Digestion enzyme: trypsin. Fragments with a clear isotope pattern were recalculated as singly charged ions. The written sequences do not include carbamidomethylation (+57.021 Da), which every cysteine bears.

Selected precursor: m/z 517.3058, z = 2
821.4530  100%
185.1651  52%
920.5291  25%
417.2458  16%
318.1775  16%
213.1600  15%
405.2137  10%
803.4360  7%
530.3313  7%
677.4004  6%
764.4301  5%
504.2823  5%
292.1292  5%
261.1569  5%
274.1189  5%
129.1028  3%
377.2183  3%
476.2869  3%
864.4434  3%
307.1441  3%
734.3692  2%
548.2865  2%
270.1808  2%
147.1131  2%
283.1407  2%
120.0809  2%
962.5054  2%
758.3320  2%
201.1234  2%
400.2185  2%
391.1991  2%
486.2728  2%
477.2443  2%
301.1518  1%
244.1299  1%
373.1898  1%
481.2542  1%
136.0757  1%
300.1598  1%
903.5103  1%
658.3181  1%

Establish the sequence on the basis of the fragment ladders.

The 2+ precursor at m/z 517.3058 corresponds to a neutral mass of 1032.597 Da.

y ladder, starting at 19.018 for water plus a proton, read from the C-terminus:
y1 147.1131: +128.0953 = K
y2 261.1569: +114.0438 = N
y3 318.1775: +57.0206 = G
y4 417.2458: +99.0683 = V
y5 530.3313: +113.0855 = L/I
y6 677.4004: +147.0691 = F
y7 764.4301: +87.0297 = S
y8 821.4530: +57.0229 = G
y9 920.5291: +99.0761 = V
From: last y ion; to: whole peptide (MH+); difference: 113.08 = L/I

b series, read from the N-terminus, starting from a proton (1.007):
b2 213.1600: +212.1527 = maybe L/I + V; order not shown
b3 270.1808: +57.0208 = G
b5 504.2823: +234.1015 = maybe A + Y, or F + S, or H + P; order not shown

The peptide assignment is IVGSFIVGNK, for which the calculated mass is 1032.597 Da. The mass differences alone cannot distinguish L from I.

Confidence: confident
Annotated peaks: y_8 821.45 | a_2 185.17 | y_9 920.53 | y_4 417.25 | y_3 318.18 | b_2 213.16 | int(GSFI) 405.21 | y_8-H2O 803.44 | y_5 530.33 | y_6 677.40 | y_7 764.43 | b_5 504.28 | int(GSF) 292.13 | y_2 261.16 | int(GSF-H2O) 274.12 | y_1-H2O 129.10 | a_5 476.29 | b_3 270.18 | y_1 147.11 | imm F 120.08 | y_4-NH3 400.22 | int(VGSF) 391.20 | b_5-H2O 486.27 | y_3-NH3 301.15 | y_2-NH3 244.13